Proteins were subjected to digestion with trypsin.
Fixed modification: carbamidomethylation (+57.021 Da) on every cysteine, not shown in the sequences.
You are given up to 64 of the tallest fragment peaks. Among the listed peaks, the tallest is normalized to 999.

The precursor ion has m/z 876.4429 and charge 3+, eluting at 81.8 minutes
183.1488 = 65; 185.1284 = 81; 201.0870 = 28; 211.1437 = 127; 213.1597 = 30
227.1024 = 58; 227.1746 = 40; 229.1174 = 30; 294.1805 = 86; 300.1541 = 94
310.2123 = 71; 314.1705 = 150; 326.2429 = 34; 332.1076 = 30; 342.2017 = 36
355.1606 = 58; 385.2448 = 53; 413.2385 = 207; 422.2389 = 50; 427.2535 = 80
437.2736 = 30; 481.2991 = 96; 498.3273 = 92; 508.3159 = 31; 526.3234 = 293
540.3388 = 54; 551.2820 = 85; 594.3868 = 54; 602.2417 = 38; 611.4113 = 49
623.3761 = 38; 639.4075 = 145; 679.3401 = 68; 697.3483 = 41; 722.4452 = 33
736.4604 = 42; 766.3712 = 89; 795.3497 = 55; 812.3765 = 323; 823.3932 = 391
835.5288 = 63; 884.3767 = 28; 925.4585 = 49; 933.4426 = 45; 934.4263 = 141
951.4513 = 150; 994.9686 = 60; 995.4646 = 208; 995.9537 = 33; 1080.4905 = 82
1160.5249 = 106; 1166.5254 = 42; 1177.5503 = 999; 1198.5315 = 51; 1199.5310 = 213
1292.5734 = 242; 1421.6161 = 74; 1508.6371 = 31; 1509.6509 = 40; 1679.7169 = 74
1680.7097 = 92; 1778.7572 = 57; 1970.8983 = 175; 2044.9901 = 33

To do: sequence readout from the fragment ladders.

For the precursor at m/z 876.4429 in charge state 3+, the neutral mass is 2626.307 Da.

From a start of water plus a proton (19.018), the y ions read from the C-terminal end:
y2 294.1805: +275.1627 = a gap, perhaps F + K
y3 422.2389: +128.0584 = Q
y4 551.2820: +129.0431 = E
y5 679.3401: +128.0581 = Q
y6 766.3712: +87.0311 = S
y7 823.3932: +57.0220 = G
y8 951.4513: +128.0581 = Q
y9 1080.4905: +129.0392 = E
y10 1177.5503: +97.0598 = P
y11 1292.5734: +115.0231 = D
y12 1421.6161: +129.0427 = E
y13 1508.6371: +87.0210 = S
y15 1679.7169: +171.0798 = a gap, perhaps G + N
Spacing between the final y ion and MH+: 947.60 = an open gap

Series: b; read from: N-terminus; start: a proton (1.007):
b2 185.1284: +184.1211 = a gap, perhaps A + L/I
b3 314.1705: +129.0421 = E
b4 413.2385: +99.0680 = V
b5 526.3234: +113.0849 = L/I
b6 639.4075: +113.0841 = L/I
b7 736.4604: +97.0529 = P

Across the two ladders, b 736.4604 to the complement of y 1679.7169: 212.14 = a gap, perhaps L/I + V

Sequence with mass gaps: <gap 184.1211>EVLLP<gap 212.14><gap 171.0798>SEDPEQGSQEQ<gap 275.1627>. Leu and Ile weigh the same, so both are written L.

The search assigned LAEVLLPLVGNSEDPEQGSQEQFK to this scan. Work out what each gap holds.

184.1211: LA, 184.121 by calculation
212.14: LV, 212.152 by calculation
171.0798: GN, 171.064 by calculation
275.1627: FK, 275.163 by calculation
Calculated mass 2626.313 Da; observed 2626.307 Da.

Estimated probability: 99%
Annotation: internal LP-CO at 183.1488, b2 at 185.1284, internal AE at 201.0870, internal LP at 211.1437, internal VL at 213.1597, internal PE at 227.1024, internal LL at 227.1746, internal EV at 229.1174, y2 at 294.1805, internal AEV at 300.1541, internal PLV at 310.2123, b3 at 314.1705, internal VLL at 326.2429, internal SED at 332.1076, internal EVL at 342.2017, internal PEQ at 355.1606, a4 at 385.2448, b4 at 413.2385, y3 at 422.2389, a5 at 498.3273, b5-H2O at 508.3159, b5 at 526.3234, y4 at 551.2820, a6 at 611.4113, b6 at 639.4075, y5 at 679.3401, b7 at 736.4604, y6 at 766.3712, y7 at 823.3932, y8-H2O at 933.4426, y8-NH3 at 934.4263, y8 at 951.4513, y18^2 at 994.9686, y9 at 1080.4905, y10-NH3 at 1160.5249, y10 at 1177.5503, y11 at 1292.5734, y12 at 1421.6161, y13 at 1508.6371, y13 13C at 1509.6509, y15 at 1679.7169, y15 13C at 1680.7097, y18-H2O at 1970.8983